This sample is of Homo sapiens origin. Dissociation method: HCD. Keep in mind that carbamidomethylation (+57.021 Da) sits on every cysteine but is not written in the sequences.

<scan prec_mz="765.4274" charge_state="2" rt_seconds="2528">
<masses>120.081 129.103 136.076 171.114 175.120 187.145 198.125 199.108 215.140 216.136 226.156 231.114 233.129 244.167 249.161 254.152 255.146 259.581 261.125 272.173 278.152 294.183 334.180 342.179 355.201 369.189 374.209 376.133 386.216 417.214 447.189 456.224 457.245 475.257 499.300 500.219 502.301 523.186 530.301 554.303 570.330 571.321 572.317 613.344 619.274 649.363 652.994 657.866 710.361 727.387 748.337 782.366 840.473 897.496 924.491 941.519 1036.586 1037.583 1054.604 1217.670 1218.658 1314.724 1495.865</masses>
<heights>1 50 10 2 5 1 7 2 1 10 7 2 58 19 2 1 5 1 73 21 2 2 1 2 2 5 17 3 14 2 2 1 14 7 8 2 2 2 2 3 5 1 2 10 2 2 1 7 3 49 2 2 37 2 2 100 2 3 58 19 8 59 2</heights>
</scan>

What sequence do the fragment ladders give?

At charge 2+, a precursor m/z of 765.4274 gives a neutral mass of 1528.840 Da.

Here is the y series, read from the C-terminus and starting from water plus a proton (19.018):
y1 175.120: +156.102 = R
y2 272.173: +97.053 = P
y3 386.216: +114.043 = N
y4 499.300: +113.084 = L/I
y5 613.344: +114.044 = N
y6 727.387: +114.043 = N
y7 840.473: +113.086 = L/I
y8 941.519: +101.046 = T
y9 1054.604: +113.085 = L/I
y10 1217.670: +163.066 = Y
y11 1314.724: +97.054 = P
From the last y ion up to MH+: 215.12 = tentatively K + S, order unknown

Sequence with mass gaps: [215.12 Da]PYLTLNNLNPR. I and L are not distinguished.

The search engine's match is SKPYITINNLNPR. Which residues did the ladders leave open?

215.12 Da is SK, whose residues add up to 215.127.
Calculated mass 1528.836 Da; observed 1528.840 Da.

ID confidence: 0.98
Fragment assignments: {"941.519": "y8", "261.125": "int(PY)", "1314.724": "y11", "233.129": "int(PY-CO)", "1054.604": "y9", "727.387": "y6", "840.473": "y7", "272.173": "y2", "1217.670": "y10", "374.209": "int(PYI)", "386.216": "y3", "216.136": "b2", "136.076": "imm Y", "613.344": "y5", "499.300": "y4", "475.257": "int(PYIT)", "226.156": "int(KP)", "198.125": "b2-H2O", "657.866": "y11(2+)", "369.189": "y3-NH3", "175.120": "y1", "255.146": "y2-NH3", "1037.583": "y9-NH3", "710.361": "y6-NH3", "924.491": "y8-NH3", "1036.586": "y9-H2O", "199.108": "b2-NH3", "342.179": "int(INN)", "502.301": "int(KPYI)", "187.145": "int(IT-CO)", "456.224": "int(NNLN)", "571.321": "b5-H2O", "215.140": "int(IT)"}